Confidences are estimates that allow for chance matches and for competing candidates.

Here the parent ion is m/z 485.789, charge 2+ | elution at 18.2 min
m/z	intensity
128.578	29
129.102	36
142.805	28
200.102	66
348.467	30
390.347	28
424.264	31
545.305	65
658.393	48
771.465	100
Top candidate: AQLLLGAER
Probability: 90%
Not ruled out: none close
Formula: C42H75N13O13
Monoisotopic mass: 969.5607 Da
Backbone bonds with an ion: 3 of 8
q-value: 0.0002
Order taken from the database: A1-Q2, L5-R9
What each peak is:
b2+ 200.102
y5+ 545.305
y6+ 658.393
y7+ 771.465

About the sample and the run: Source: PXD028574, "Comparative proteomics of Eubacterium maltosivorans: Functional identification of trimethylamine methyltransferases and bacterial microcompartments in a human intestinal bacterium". Derived from Eubacterium maltosivorans. Enzyme used for proteolysis: trypsin. Setup: Orbitrap Exploris 480, HCD.